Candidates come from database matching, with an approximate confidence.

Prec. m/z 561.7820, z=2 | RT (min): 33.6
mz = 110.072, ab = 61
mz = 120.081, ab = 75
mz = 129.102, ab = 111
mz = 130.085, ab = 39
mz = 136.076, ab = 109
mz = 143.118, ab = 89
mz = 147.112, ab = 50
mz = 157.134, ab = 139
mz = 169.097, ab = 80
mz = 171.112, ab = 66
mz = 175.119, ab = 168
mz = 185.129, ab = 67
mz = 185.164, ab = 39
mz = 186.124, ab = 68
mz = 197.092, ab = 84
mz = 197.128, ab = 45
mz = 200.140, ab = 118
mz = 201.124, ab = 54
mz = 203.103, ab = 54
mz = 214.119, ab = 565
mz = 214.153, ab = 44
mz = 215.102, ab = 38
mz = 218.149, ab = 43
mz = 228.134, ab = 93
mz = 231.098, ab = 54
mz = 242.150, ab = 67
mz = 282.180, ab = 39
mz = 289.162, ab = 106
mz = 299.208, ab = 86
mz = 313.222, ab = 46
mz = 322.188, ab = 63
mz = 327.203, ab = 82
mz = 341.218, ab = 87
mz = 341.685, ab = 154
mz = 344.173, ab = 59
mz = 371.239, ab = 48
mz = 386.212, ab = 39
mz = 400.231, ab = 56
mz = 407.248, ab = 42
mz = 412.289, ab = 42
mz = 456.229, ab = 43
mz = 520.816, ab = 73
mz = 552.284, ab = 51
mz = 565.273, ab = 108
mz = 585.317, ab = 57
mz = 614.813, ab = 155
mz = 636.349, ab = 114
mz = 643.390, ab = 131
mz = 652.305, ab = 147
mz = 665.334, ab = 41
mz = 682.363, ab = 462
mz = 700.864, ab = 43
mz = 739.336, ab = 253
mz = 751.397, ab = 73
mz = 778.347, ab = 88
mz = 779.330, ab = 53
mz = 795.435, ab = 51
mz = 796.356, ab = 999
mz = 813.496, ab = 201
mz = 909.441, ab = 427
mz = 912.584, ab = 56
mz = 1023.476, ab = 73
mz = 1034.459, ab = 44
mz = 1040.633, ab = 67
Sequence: VNIGSSFENR
Probability: 0.99
Modified residues: none; Monoisotopic mass: 1121.5465 Da; Precursor error: +2.6 ppm; Share of listed intensity explained: 52%; Protein match: Carboxypeptidase A2 (CPA2, P48052); Protein positions: 147-156; Organism: Homo sapiens; Stretches of unproven order: F7-E8
Peak annotations: 120.081: imm F, 143.118: internal IG-CO, 171.112: internal IG, 175.119: y1, 186.124: a2, 197.092: b2-NH3, 200.140: internal NI-CO, 214.119: b2, 228.134: internal NI, 289.162: y2, 299.208: a3, 327.203: b3, 565.273: y4, 652.305: y5, 739.336: y6, 778.347: y7-H2O, 779.330: y7-NH3, 796.356: y7, 909.441: y8, 1023.476: y9

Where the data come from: This sample is of Homo sapiens origin. The sample was digested using trypsin. Fragmentation was done with HCD.